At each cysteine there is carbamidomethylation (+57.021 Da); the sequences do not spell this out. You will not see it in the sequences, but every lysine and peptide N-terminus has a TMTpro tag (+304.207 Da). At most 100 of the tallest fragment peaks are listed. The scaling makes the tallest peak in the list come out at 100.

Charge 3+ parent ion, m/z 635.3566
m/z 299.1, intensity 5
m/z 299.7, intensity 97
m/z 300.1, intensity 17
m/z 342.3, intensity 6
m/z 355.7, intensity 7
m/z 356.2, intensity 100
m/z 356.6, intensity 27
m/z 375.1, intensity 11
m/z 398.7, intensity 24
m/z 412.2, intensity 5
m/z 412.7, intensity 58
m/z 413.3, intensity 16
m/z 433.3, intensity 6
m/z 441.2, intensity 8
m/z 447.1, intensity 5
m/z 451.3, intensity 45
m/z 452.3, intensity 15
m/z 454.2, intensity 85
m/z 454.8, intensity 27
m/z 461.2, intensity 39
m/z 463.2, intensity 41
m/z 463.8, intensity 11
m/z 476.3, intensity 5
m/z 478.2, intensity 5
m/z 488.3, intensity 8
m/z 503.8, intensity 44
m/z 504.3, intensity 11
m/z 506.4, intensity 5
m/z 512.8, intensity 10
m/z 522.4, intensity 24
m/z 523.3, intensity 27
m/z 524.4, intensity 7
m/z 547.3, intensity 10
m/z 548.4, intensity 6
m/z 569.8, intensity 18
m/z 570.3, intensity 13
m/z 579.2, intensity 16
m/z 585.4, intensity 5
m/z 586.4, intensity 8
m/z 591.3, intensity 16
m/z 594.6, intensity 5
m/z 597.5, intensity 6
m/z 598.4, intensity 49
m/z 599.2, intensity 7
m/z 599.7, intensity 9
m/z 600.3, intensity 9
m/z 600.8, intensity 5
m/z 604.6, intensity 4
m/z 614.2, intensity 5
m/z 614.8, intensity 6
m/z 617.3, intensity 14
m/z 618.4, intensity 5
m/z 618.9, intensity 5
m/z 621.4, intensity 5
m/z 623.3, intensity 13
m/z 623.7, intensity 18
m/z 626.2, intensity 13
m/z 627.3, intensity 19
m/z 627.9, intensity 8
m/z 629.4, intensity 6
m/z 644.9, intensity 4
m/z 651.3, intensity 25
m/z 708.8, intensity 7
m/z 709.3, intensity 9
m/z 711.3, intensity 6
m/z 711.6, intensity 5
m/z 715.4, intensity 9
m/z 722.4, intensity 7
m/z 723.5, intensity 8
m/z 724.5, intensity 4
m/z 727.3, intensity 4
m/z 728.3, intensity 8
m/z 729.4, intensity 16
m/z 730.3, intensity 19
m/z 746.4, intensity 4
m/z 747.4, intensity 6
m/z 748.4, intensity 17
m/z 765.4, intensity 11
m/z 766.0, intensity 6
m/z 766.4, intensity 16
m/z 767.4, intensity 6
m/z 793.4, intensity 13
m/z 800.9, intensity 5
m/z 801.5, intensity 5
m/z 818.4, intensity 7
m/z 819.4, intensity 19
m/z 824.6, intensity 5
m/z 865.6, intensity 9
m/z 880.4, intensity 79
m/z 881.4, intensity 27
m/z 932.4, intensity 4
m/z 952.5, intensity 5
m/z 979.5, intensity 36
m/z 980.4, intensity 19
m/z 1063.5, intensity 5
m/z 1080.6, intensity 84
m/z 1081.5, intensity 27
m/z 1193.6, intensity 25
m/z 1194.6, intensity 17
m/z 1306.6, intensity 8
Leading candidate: GVHLITVNDYLAER
Reliability: firm
PTMs: only the fixed ones | Chemical formula: C79[13C]7H139N21[15N]2O25 | Theoretical neutral mass: 1903.0488 Da | Precursor mass error: -0.4 ppm | Explained intensity: 55% | Protein's organism: Streptomyces formicae | Residues the ladder does not order: G1-V2
Peaks accounted for: 299.7 b3++, 356.2 b4++, 375.1 y3, 412.7 b5++, 433.3 a2, 461.2 b2, 463.2 b6++, 488.3 y4, 503.8 b7-H2O++, 512.8 b7++, 569.8 b8++, 597.5 y10++, 598.4 b3, 599.2 b3 isotope, 627.3 b9++, 651.3 y5, 709.3 b10++, 722.4 y12++, 748.4 y6-H2O, 765.4 b11++, 766.4 y6, 767.4 y6 isotope, 800.9 b12++, 824.6 b5, 865.6 b13++, 880.4 y7, 881.4 y7 isotope, 979.5 y8, 980.4 y8 isotope, 1080.6 y9, 1081.5 y9 isotope, 1193.6 y10, 1194.6 y10 isotope, 1306.6 y11

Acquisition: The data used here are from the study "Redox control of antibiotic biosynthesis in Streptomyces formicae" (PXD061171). Organism(s): Streptomyces formicae. Conditions of this sample: material: whole-cell biomass; medium: SFM agar; time: 5 days growth. Digestion of the proteins employed trypsin. MS2 spectra: CID, acquired on Orbitrap Eclipse. Expect fragment mass errors of up to 0.5 m/z.